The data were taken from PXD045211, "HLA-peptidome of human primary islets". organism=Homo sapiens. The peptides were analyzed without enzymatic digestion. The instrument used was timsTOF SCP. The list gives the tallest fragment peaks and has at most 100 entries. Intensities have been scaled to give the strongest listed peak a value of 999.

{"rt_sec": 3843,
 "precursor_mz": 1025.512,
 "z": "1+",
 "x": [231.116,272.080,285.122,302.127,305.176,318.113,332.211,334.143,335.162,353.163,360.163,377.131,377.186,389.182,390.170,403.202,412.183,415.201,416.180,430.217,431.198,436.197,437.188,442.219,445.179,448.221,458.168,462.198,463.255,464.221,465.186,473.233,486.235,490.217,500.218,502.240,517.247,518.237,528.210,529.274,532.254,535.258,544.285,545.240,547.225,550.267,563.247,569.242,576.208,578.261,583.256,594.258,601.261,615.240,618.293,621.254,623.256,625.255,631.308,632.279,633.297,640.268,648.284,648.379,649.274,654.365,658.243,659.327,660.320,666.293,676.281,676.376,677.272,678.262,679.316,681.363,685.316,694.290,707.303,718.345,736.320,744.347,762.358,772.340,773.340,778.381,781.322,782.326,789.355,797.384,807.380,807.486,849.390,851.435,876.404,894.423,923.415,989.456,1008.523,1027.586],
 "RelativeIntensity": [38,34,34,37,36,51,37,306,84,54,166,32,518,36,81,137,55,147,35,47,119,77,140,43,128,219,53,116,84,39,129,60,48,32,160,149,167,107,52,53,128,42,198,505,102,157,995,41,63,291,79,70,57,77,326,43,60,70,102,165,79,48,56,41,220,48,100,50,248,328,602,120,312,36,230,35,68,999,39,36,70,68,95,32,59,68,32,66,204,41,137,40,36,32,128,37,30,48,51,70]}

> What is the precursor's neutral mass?
1024.505 Da, the result of (m/z minus 1.00728) times 1.

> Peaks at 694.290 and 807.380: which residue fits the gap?
The gap equals 113.090 and corresponds to leucine or isoleucine (L/I), which has a residue mass of 113.084.

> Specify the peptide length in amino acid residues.
9 amino acid residues.

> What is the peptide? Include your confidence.
TQFADMISL
How sure: almost certain

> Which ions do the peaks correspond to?
694.290: b6 | 563.247: b5 | 676.281: b6-H2O | 377.186: b3 | 545.240: b5-H2O | 666.293: a6 | 677.272: b6-NH3 | 334.143: int. FAD | 448.221: b4 | 789.355: b7-H2O | 360.163: int. DMI | 807.380: b7 | 465.186: int. FADM | 876.404: b8-H2O | 431.198: b4-NH3 | 462.198: int. QFAD | 631.308: y6-H2O | 463.255: y4 | 778.381: y7-H2O | 318.113: int. ADM | 430.217: b4-H2O | 535.258: a5 | 332.211: y3 | 894.423: b8

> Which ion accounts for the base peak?
That peak, m/z 694.290, is b6: the first 6 residues (TQFADM), charge 1+.